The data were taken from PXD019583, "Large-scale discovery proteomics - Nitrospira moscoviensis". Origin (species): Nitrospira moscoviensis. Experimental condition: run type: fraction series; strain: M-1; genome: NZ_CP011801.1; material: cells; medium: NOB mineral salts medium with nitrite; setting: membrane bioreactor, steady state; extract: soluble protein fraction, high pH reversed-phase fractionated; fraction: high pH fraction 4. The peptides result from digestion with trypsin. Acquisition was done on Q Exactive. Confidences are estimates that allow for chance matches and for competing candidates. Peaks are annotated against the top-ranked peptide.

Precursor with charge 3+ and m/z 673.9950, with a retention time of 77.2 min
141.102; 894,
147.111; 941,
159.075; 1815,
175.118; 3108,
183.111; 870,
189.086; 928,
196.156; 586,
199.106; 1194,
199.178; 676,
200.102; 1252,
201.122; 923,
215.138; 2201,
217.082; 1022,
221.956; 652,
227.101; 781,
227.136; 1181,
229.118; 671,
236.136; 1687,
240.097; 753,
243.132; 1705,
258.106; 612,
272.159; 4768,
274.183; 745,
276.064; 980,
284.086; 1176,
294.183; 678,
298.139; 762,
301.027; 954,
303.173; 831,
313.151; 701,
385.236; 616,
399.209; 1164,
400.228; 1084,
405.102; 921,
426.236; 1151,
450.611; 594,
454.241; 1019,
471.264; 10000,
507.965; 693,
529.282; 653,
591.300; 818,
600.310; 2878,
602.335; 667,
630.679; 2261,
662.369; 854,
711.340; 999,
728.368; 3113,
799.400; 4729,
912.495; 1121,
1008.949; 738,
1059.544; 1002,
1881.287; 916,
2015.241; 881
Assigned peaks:
m/z 159.08: b2+
m/z 199.11: internal-EP-CO
m/z 200.10: internal-AQ
m/z 215.14: internal-IT
m/z 227.10: internal-EP
m/z 236.14: y5++
m/z 240.10: internal-QE-H2O
m/z 258.11: internal-QE
m/z 272.16: b3+
m/z 276.06: internal-C[+57.0215]D
m/z 298.14: internal-EPA
m/z 303.17: y3+
m/z 385.24: b4+
m/z 405.10: internal-C[+57.0215]DE
m/z 454.24: y5-NH3+
m/z 471.26: y5+
m/z 600.31: y6+
m/z 711.34: y7-NH3+
m/z 728.37: y7+
m/z 799.40: y8+
m/z 912.50: y9+
m/z 1059.54: y10+
Ranked matches:
#1 SALITAC[+57.0215]DEFLAQEPAGRA | high
Mods: carbamidomethylation on C7 | Elemental formula: C86H138N24O30S | Calculated monoisotopic mass: 2018.9731 Da | Precursor mass error: -4.9 ppm | Matched intensity: 59% | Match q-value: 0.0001 | Source protein: Uncharacterized protein (NITMOv2_3875, A0A0K2GI12) | Protein positions: 206-224 | Taxon: Nitrospira moscoviensis | Precursor neutral mass: 2018.963 Da | Order not fixed by the main ion series: S1-A2, T5-E9, P15-A16, G17-A19